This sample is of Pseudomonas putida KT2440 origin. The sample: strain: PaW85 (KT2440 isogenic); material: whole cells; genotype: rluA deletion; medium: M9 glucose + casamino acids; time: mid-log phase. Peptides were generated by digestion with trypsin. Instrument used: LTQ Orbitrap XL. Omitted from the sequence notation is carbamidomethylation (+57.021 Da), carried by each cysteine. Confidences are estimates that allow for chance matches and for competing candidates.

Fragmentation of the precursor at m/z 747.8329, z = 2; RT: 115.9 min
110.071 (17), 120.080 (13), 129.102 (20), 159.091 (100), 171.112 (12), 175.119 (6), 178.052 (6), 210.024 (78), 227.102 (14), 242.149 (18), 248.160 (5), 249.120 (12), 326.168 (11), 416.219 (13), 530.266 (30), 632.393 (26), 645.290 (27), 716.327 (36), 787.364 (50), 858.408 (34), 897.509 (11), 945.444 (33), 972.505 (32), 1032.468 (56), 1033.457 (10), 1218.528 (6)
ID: EFWSSAAADNPGSR [99%]
Theoretical neutral mass: 1493.6535 Da
Mass error: -1.5 ppm
Explained intensity: 61%
Backbone bonds with an ion: 10 of 13
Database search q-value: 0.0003
Measured neutral mass: 1493.651 Da
Explained peaks: {"immonium W": 159.091, "y11": 1032.468, "y8": 787.364, "y7": 716.327, "y9": 858.408, "y10": 945.444, "y5": 530.266, "y6": 645.290, "y4": 416.219, "immonium F": 120.080, "a2": 249.120, "y1": 175.119, "y12": 1218.528}